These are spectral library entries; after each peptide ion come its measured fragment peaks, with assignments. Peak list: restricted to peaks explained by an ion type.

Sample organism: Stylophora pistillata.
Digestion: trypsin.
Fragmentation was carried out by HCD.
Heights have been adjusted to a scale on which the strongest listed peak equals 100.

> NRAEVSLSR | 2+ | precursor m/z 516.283
158.092 → 19 "y1-NH3"
175.119 → 42 "y1"
245.123 → 15 "y2-NH3"
254.124 → 20 "b2-NH3"
507.278 → 78 "parent-H2O²⁺"
507.771 → 100 "parent-NH3²⁺"
561.332 → 18 "y5"
657.321 → 11 "b6"
690.375 → 23 "y6"
761.417 → 49 "y7"
770.409 → 28 "b7"
857.441 → 17 "b8"
Reliability: 0.99

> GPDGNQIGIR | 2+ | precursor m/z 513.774
127.087 → 65 "a2"
155.082 → 38 "b2"
175.119 → 49 "y1"
213.087 → 20 "PD internal"
270.109 → 38 "b3"
345.225 → 62 "y3"
424.145 → 16 "b5-NH3"
458.309 → 40 "y4"
485.260 → 23 "y9²⁺"
504.761 → 15 "parent-H2O²⁺"
569.338 → 10 "y5-NH3"
586.368 → 36 "y5"
700.413 → 27 "y6"
757.432 → 76 "y7"
872.458 → 100 "y8"
Reliability: 0.90

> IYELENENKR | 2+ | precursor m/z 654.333
136.076 → 53 "immonium Y"
175.119 → 17 "y1"
215.138 → 6 "EL-CO internal"
243.132 → 6 "EL internal"
249.159 → 85 "a2"
265.118 → 8 "YE-CO internal"
277.154 → 48 "b2"
293.112 → 18 "YE internal"
406.196 → 29 "b3"
417.256 → 9 "y3"
451.738 → 20 "y7²⁺"
507.253 → 19 "y8-H2O²⁺"
516.258 → 20 "y8²⁺"
546.302 → 8 "y4"
597.790 → 53 "y9²⁺"
660.341 → 32 "y5"
772.363 → 6 "y6-NH3"
789.383 → 52 "y6"
885.447 → 7 "y7-NH3"
902.467 → 67 "y7"
1013.501 → 13 "y8-H2O"
1014.489 → 11 "y8-NH3"
1031.510 → 100 "y8"
1194.574 → 23 "y9"
Reliability: 0.99

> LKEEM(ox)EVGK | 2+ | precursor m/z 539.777
129.103 → 100 "y1-H2O"
130.087 → 5 "y1-NH3"
147.113 → 7 "y1"
186.123 → 4 "y2-H2O"
204.135 → 13 "y2"
225.160 → 3 "b2-NH3"
242.187 → 11 "b2"
277.085 → 3 "EM(ox) internal"
286.140 → 2 "EVG internal"
303.202 → 8 "y3"
371.229 → 4 "b3"
432.247 → 1 "y4"
451.236 → 8 "y8-CH4SO²⁺"
474.724 → 5 "y8-NH3²⁺"
483.234 → 27 "y8²⁺"
507.775 → 15 "parent-CH4SO²⁺"
515.284 → 2 "y5-CH4SO"
530.776 → 3 "parent-H2O²⁺"
531.266 → 3 "parent-NH3²⁺"
535.170 → 4 "EEM(ox)E internal"
579.284 → 3 "y5"
644.327 → 5 "y6-CH4SO"
690.312 → 1 "y6-H2O"
708.327 → 8 "y6"
773.367 → 25 "y7-CH4SO"
776.347 → 3 "b6"
819.352 → 7 "y7-H2O"
837.367 → 48 "y7"
875.418 → 4 "b7"
901.466 → 3 "y8-CH4SO"
965.459 → 6 "y8"
Reliability: 0.99

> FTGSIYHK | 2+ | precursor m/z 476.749
120.081 → 100 "immonium F"
129.102 → 58 "y1-H2O"
130.086 → 14 "y1-NH3"
136.076 → 32 "immonium Y"
147.113 → 23 "y1"
159.077 → 5 "TG internal"
173.129 → 44 "SI-CO internal"
201.123 → 17 "SI internal"
221.128 → 32 "a2"
249.124 → 11 "b2"
266.161 → 8 "y2-H2O"
284.171 → 17 "y2"
403.215 → 5 "y7²⁺"
447.230 → 8 "y3"
704.373 → 39 "y6"
805.419 → 23 "y7"
Reliability: 0.99

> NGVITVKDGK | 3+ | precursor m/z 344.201
129.102 → 100 "y1-H2O"
130.086 → 15 "y1-NH3"
144.077 → 5 "a2"
147.113 → 23 "y1"
172.071 → 13 "b2"
173.128 → 24 "TV-CO internal"
187.144 → 21 "IT-CO internal"
201.123 → 51 "TV internal"
204.134 → 65 "y2"
215.138 → 15 "IT internal"
273.664 → 18 "y5²⁺"
319.160 → 32 "y3"
324.189 → 88 "y6²⁺"
380.731 → 68 "y7²⁺"
429.243 → 6 "y4-H2O"
444.244 → 20 "TVKD internal"
447.255 → 34 "y4"
546.324 → 40 "y5"
629.358 → 6 "y6-H2O"
647.371 → 64 "y6"
760.454 → 17 "y7"
Reliability: 0.99